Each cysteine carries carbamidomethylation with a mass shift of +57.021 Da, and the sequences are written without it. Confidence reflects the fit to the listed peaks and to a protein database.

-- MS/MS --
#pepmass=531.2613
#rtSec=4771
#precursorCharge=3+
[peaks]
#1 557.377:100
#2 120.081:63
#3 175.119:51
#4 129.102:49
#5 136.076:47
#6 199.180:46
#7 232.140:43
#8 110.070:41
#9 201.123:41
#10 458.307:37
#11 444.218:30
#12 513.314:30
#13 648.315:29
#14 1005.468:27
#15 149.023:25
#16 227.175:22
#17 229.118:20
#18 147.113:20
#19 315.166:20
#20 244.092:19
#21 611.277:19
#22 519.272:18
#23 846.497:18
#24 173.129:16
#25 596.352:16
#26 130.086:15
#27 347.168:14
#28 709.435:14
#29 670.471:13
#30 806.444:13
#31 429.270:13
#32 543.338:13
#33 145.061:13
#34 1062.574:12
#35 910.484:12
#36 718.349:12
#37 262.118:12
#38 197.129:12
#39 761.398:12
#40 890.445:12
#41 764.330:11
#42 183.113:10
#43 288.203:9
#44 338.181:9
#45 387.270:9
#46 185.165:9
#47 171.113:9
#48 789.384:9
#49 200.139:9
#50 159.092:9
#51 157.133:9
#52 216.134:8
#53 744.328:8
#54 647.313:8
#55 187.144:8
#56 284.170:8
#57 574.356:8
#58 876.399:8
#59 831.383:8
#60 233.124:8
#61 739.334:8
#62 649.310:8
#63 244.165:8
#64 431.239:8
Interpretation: SGGGLSKDEIENMVR
Estimated confidence: 0.90
PTMs: none; Chemical formula: C64H110N20O25S; Bond coverage: 7 of 14; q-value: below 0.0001; From protein: Putative heat shock protein 70 (Hsp70) (A0A3Q0KK62)
Peaks accounted for:
b2 145.061
y1 175.119
y4 519.272
y5 648.315
y6 761.398
b9 831.383
y7 890.445
y8 1005.468

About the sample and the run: Sample origin: Schistosoma mansoni. Experimental condition: material: male posterior third (back end); time: adult, 45 days after mouse infection; sex: male. The protease used was trypsin.